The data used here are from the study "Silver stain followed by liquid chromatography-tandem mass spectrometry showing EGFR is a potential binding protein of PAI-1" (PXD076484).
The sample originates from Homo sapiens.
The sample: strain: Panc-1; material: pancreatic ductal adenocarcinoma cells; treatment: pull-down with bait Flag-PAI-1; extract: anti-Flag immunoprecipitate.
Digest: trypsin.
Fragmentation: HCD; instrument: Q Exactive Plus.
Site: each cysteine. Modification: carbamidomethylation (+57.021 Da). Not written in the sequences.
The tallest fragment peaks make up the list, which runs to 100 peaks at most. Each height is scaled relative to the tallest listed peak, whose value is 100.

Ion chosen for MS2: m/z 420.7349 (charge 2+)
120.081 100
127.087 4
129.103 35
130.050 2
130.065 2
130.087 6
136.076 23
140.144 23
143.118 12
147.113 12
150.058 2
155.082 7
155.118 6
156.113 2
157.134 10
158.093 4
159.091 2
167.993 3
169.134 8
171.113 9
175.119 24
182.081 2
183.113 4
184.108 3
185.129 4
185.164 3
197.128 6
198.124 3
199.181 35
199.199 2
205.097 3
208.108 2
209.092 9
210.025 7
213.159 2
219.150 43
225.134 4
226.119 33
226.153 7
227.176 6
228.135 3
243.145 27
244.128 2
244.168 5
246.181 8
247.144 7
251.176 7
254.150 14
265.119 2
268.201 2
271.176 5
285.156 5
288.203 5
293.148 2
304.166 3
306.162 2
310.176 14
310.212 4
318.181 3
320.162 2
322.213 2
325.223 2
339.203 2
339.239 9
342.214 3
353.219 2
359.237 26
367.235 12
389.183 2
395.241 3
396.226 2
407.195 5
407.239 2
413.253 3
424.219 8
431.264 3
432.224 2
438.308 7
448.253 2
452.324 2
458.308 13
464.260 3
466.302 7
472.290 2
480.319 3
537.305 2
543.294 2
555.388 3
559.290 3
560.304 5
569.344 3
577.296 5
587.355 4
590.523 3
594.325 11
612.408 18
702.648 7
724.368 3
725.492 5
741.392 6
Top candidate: VFGINKY
Match probability: 0.99
Modified residues: none
Chemical formula: C41H61N9O10
Monoisotopic mass: 839.4541 Da
Precursor mass error: +1.3 ppm
Matched intensity: 31%
Backbone bonds with an ion: 6 of 6
Protein: ORM1-like protein 2 (ORMDL2, Q53FV1)
Protein positions: 147-153
Organism: Homo sapiens
Measured neutral mass: 839.455 Da
Residues whose order the peaks leave open: none
Fragment ions: y1 +Y 182.081; y2 +K 310.176; y3 +N 424.219; y4 +I 537.305; y5 +G 594.325; y6 +F 741.392; b2 +VF 247.144; b3 +G 304.166; y2-NH3 293.148; y3-NH3 407.195; y5-NH3 577.296; y6-NH3 724.368; a2 219.150; int(GIN) 285.156; int(FGI) 318.181; int(GINK) 413.253; int(FGIN) 432.224; immonium F 120.081; immonium Y 136.076
Likely interfering peptide: LLGPVLVK [z=2] - y1 147.113; b2 227.176; y2 246.181; b5 480.319; y5 555.388; y6 612.408; y7 725.492